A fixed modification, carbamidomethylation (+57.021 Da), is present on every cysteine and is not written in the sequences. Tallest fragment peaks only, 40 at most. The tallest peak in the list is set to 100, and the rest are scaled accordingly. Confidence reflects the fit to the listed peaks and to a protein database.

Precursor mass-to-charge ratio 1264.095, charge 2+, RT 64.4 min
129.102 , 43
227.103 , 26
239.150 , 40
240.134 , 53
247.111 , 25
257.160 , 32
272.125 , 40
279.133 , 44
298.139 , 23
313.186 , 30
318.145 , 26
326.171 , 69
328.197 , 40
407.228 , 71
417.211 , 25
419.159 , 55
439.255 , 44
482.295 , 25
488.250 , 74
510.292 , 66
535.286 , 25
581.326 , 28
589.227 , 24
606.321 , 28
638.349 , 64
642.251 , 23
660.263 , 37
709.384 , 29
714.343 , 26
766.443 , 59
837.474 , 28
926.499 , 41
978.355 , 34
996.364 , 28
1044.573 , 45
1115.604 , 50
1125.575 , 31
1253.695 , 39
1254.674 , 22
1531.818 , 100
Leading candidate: GDVM[Oxidation]STACGTPGYVAPEVLAQKPY - fairly confident, 90%
Modifications: oxidation on M4; Chemical formula: C110H171N27O37S2; Intensity explained: 65%; Backbone bonds with an ion: 9 of 23
Fragment annotation: b3 272.125, y2 279.133, internal-APE 298.139, internal-LAQ 313.186, internal-PGY 318.145, internal-PEV 326.171, internal-AQK 328.197, y3 407.228, internal-PGYV 417.211, b4 419.159, internal-PEVL 439.255, internal-PGYVA 488.250, internal-PEVLA 510.292, y4 535.286, b6-H2O 589.227, y5 606.321, internal-PEVLAQ 638.349, b7-H2O 660.263, b10-H2O 978.355, b10 996.364, y9 1044.573, y10 1115.604, y14 1531.818

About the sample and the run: Species of origin: Homo sapiens. Experimental condition: clinical group: histologically normal; time: adult; material: retina; extract: basic reversed-phase peptide fractionation; method: basic reversed-phase fractionation, LTQ Orbitrap Elite; fraction: 11. Fragmentation = HCD.